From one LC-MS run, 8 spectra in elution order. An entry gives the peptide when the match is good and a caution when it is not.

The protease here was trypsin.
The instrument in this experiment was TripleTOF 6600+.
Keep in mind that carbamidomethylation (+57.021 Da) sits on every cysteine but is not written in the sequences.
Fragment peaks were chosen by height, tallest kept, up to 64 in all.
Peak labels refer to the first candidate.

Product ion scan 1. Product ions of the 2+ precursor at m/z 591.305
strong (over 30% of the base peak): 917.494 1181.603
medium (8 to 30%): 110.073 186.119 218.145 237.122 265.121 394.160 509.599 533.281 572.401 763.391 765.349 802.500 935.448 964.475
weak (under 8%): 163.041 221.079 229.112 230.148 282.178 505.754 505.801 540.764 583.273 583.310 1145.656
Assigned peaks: 917.494 y8; 265.121 b2 +TY; 394.160 b3 +E; 964.475 b8; 237.122 a2; 1181.603 precursor
Candidate sequences:
- TYEEALEKAK - tentative

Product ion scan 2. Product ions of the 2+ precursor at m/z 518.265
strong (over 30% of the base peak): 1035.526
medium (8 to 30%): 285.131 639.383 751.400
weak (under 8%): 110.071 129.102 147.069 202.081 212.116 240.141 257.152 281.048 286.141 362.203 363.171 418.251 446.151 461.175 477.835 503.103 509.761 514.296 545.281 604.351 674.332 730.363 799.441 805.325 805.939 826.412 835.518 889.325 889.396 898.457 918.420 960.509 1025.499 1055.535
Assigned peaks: 362.203 y3 +SQK; 751.400 y6 +FIE; 898.457 y7 +F; 285.131 b2 +HF; 545.281 b4 +FI; 674.332 b5 +E; 129.102 y1-H2O; 509.761 precursor-NH3++; 1035.526 precursor; 110.071 Imm-H
Candidate sequences:
- HFFIESQK - leaning

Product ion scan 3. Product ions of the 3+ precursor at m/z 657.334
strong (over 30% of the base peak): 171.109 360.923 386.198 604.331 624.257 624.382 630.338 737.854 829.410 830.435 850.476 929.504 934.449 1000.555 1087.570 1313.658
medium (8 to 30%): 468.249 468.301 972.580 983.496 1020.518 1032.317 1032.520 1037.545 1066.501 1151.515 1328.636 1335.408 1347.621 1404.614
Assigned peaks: 604.331 y6; 934.449 y9 +NDT; 624.382 b6; 850.476 b8 +PE; 386.198 y4-H2O; 1328.636 y12-H2O
Candidate sequences:
- KVAEPVPEWNDTTVAGEK - tentative

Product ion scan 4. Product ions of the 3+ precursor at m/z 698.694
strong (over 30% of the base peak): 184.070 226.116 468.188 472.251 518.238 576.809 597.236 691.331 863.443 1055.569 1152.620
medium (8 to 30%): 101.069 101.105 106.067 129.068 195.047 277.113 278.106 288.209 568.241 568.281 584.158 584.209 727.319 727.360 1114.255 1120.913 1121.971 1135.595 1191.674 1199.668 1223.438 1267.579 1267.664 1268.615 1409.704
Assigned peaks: 1055.569 y10; 1152.620 y11 +P; 576.809 y11++; 1409.704 y14 +ADA; 472.251 b4; 1135.595 y11-NH3; 226.116 b2-NH3
Candidate sequences:
- NKQTVNADAPQGTYAAAVFK - tentative

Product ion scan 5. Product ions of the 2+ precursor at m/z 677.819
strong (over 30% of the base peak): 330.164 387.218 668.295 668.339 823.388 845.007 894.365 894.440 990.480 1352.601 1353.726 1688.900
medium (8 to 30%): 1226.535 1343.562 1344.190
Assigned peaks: 823.388 y7; 894.440 y8 +A; 330.164 b3 +TDL
Candidate sequences:
- TDLMAAEGVEYR - fairly confident
Intensity explained: 30%
Bond coverage: 3 of 11

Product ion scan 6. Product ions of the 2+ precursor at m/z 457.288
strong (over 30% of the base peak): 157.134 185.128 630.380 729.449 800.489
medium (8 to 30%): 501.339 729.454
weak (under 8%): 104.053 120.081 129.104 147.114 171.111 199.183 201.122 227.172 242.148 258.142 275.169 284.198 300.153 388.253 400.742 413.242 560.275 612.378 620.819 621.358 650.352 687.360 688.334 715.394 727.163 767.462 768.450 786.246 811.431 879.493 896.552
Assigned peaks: 147.114 y1 +K; 275.169 y2 +Q; 388.253 y3 +L; 501.339 y4 +L; 630.380 y5 +E; 729.449 y6 +V; 800.489 y7 +A; 400.742 y7++; 185.128 b2 +LA; 284.198 b3 +V; 413.242 b4 +E; 767.462 b7 +LLQ; 258.142 y2-NH3; 612.378 y5-H2O; 157.134 a2; 171.111 AV internal; 242.148 LQ internal; 300.153 AVE internal
Candidate sequences:
- LAVELLQK - confident
Intensity explained: 84%
Bond coverage: 7 of 7

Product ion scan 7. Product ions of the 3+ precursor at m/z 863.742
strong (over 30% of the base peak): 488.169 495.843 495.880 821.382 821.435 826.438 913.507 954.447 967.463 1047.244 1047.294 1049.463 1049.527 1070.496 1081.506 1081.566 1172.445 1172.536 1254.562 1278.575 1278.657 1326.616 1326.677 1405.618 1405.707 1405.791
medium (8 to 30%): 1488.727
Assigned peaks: no assignments
Candidate sequences: unidentified

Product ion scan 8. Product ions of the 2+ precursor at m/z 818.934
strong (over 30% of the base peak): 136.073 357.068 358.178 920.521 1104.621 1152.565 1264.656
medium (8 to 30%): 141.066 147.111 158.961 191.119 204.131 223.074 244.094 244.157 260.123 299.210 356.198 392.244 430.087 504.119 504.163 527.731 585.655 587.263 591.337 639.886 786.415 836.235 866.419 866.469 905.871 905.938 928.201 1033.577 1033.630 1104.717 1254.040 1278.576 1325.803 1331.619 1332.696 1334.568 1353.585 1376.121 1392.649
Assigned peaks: 147.111 y1 +K; 591.337 y5; 920.521 y8 +DTI; 1033.577 y9 +I; 1104.621 y10 +A; 1264.656 y11 +C; 260.123 b3 +TGT; 141.066 b2-H2O
Candidate sequences:
- TGTLCAIDTILSLMK - fairly confident
Intensity explained: 25%
Bond coverage: 7 of 14